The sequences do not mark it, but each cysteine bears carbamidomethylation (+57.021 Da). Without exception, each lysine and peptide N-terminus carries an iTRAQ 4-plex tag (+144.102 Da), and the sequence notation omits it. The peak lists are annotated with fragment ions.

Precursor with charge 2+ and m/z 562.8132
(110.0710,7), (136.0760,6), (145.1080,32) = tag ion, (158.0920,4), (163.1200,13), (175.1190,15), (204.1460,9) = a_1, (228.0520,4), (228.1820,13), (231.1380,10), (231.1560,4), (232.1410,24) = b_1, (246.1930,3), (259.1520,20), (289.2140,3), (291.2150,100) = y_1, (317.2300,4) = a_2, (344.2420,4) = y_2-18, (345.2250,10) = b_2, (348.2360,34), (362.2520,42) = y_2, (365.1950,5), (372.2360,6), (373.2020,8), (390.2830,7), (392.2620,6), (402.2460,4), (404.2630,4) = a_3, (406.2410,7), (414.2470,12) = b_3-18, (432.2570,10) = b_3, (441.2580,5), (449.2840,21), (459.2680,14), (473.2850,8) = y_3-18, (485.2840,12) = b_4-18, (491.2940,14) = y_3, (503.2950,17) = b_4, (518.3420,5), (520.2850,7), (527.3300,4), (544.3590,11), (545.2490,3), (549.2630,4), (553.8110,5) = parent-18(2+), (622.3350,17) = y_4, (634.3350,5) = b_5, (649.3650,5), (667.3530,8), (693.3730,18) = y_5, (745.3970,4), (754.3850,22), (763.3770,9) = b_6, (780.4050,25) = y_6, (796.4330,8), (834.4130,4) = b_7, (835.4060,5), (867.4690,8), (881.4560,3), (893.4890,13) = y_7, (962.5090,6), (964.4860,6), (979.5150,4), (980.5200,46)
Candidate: SLSAMEAK
Conf.: confident, 99%
PTMs: only the fixed ones
Chemical formula: C42[13C]6H85N11[15N]2O15S
Matched intensity: 51%
Cleavages seen: 7 of 7
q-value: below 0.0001
From protein: Alanine--tRNA ligase, cytoplasmic (Aars1, Q8BGQ7)
Organism: Mus musculus
Order not fixed by the main ion series: none

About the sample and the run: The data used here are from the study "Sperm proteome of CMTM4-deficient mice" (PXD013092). The sample originates from Mus musculus. The digesting enzyme was trypsin. Which instrument? Q Exactive.